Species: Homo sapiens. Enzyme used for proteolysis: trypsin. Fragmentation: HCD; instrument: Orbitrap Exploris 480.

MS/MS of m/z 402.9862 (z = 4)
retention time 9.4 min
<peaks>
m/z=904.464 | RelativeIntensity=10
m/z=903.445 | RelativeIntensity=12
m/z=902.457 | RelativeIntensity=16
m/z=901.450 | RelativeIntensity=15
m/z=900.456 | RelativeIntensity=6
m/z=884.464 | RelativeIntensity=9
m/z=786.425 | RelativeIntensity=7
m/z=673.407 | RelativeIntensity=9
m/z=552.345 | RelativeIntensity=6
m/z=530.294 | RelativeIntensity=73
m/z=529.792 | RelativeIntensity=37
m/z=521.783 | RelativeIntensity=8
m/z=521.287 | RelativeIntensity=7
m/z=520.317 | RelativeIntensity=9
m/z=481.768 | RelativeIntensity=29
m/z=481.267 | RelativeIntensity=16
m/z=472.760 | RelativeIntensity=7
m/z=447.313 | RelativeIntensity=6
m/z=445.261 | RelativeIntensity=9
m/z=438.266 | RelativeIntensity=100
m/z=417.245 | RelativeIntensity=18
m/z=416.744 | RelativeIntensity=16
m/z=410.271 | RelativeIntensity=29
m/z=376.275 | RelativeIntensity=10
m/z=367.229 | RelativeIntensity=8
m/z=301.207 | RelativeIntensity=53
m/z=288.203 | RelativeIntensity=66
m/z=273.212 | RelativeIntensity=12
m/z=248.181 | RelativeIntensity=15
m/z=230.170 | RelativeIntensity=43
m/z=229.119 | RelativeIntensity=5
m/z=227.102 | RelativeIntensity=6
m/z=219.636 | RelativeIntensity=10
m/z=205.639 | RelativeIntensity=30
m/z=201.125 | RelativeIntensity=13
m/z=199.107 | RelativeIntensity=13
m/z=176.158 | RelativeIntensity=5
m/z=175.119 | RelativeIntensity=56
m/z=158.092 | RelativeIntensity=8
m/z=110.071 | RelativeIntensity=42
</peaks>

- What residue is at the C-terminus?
  Arginine [R].

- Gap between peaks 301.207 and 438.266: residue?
  The two peaks differ by 137.059; this matches histidine (H), residue mass 137.059.

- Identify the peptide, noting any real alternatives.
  {"(+229.16)-AHIPENAK(+229.16)DR": 0.99}

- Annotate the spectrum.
  b(2): 438.27
y(1): 175.12
b(1): 301.21
cleaved tag: 230.17
immonium H: 110.07
y(7)++: 529.79
a(2): 410.27
b(7)++: 481.77
y(5)++: 416.74
y(6)++: 481.27
internal PE-CO: 199.11
a(1): 273.21
b(2)++: 219.64
internal PENAK(+229.16)D: 884.46
y(1)-NH3: 158.09
b(7)-H2O++: 472.76
internal PE: 227.10

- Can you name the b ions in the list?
  b1, b2 and b7.

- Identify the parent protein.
  Retinol-binding protein 3 (RBP3, P10745), residues 1001 to 1010.

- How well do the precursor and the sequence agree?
  Error in ppm: +0.5 (calculated m/z 402.9860).

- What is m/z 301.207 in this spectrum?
  m/z 301.207 is identified as b(1), representing the first residue (A), charge 1+.